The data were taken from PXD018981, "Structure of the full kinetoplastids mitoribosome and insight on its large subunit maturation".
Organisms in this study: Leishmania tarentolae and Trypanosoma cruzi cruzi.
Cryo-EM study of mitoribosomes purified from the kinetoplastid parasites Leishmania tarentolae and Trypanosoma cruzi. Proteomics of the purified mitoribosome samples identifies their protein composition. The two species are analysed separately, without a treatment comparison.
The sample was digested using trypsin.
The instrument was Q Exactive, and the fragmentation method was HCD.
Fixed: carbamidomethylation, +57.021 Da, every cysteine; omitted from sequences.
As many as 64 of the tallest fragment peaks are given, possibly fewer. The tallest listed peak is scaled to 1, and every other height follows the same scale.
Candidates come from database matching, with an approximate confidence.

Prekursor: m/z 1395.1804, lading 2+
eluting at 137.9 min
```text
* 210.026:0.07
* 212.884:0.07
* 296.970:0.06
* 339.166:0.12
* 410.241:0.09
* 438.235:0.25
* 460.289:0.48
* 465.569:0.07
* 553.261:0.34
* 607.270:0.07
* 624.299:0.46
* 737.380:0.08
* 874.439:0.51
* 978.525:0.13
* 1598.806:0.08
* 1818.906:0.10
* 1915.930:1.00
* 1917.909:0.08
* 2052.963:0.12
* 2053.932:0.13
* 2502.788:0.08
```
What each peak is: 460.289 is y(4); 1915.930 is y(18); 2052.963 is y(19) +H; 339.166 is b(3) +[Gln->pyro-Glu]-QLN; 438.235 is b(4) +V; 553.261 is b(5) +D; 624.299 is b(6) +A; 737.380 is b(7) +I; 874.439 is b(8) +H; 607.270 is b(6)-17; 410.241 is a(4)
Best candidate: [Gln->pyro-Glu]-QLNVDAIHPGYGFLSENASFADAITR (90%)
Mods: cyclisation to pyroglutamate on the N-terminus
Formula: C125H185N33O40
Error: +0.2 ppm
Intensity explained: 80%
Bond coverage: 7 of 25
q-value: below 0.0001
From protein: Methylcrotonoyl-coa carboxylase biotinylated subunitprotein-like protein (LtaPh_3136200, A0A640KPA4)
Order taken from the database: Q1-N3, P9-D22, A23-R26